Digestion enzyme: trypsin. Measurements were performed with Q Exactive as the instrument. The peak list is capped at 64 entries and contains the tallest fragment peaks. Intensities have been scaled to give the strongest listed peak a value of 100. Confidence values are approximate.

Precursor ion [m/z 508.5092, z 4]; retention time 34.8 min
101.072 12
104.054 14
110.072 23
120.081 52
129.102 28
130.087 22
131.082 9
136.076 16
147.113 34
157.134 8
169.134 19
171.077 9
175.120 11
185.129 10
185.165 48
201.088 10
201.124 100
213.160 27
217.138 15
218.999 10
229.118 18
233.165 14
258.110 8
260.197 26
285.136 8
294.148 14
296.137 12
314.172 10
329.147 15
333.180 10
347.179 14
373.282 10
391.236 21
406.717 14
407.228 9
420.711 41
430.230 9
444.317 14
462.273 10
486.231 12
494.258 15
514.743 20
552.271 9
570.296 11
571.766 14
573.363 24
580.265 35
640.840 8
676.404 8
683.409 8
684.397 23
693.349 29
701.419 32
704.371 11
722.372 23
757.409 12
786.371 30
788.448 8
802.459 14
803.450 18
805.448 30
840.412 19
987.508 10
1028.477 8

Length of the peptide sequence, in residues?
Its length is 18 residues.

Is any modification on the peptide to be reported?
The answer is no.

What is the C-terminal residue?
Lysine, written K.

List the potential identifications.
SAHFHIFMGNTSQEALLK 99%

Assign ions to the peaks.
147.113 y1
260.197 y2
373.282 y3
444.317 y4
573.363 y5
701.419 y6
788.448 y7
296.137 b3
580.265 b5
693.349 b6
347.179 b6++
840.412 b7
420.711 b7++
486.231 b8++
1028.477 b9
514.743 b9++
571.766 b10++
129.102 y1-H2O
130.087 y1-NH3
683.409 y6-H2O
684.397 y6-NH3
131.082 a2
552.271 a5
157.134 internal AL-CO
185.129 internal AL
201.088 internal EA
258.110 internal QE
285.136 internal HF
314.172 internal EAL
329.147 internal QEA
101.072 Imm-Q
104.054 Imm-M
110.072 Imm-H
120.081 Imm-F

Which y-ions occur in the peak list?
y1, y2, y3, y4, y5, y6 and y7.

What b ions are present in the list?
b3, b5, b6, b7, b8, b9 and b10.